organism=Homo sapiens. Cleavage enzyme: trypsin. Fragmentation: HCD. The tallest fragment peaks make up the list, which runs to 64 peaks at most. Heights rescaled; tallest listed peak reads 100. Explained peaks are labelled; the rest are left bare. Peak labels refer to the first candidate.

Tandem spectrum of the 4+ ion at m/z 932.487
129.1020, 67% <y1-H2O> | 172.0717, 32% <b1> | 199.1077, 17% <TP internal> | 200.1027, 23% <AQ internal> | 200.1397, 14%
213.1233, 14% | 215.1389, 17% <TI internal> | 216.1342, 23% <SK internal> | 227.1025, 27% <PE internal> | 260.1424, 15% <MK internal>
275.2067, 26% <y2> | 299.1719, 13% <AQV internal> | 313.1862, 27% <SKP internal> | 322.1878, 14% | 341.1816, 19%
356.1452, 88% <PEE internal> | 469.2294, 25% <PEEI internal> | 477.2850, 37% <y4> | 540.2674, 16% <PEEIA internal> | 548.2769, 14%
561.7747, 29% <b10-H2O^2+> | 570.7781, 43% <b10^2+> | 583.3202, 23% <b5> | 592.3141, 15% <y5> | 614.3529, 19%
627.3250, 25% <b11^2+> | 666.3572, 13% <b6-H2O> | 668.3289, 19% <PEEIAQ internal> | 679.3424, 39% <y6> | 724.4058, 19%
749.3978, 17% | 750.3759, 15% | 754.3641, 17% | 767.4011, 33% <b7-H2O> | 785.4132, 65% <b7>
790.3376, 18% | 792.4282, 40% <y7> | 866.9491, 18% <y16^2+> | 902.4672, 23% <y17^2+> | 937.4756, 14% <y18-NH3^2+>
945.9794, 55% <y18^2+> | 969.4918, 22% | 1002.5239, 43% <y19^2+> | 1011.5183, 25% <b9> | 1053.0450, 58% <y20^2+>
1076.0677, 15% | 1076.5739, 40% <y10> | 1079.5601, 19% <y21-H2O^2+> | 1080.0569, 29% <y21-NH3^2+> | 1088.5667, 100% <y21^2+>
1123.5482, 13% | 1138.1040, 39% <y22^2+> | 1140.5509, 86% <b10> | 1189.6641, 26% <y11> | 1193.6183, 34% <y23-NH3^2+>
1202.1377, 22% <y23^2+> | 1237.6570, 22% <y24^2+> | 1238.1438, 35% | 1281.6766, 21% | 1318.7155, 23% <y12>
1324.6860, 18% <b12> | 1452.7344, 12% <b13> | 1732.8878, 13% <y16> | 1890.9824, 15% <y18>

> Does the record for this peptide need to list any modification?
Affirmative: carbamylation on the N-terminus.

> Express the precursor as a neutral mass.
3725.919 Da, found by subtracting 1.00728 from the m/z and multiplying the difference by 4.

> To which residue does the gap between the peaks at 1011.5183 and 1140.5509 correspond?
The gap equals 129.0326 and corresponds to glutamate (E), which has a residue mass of 129.0426.

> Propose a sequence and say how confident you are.
[+43.0058]-QSKPVTTPEEIAQVATISANGDKEIGNIISDAMKK
Reliability: 99%
Alternative assignments: none in contention

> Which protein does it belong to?
60 kDa heat shock protein, mitochondrial (HSPD1, P10809), residues 158 to 192.

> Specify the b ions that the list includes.
b1, b5, b7, b9, b10, b11, b12 and b13.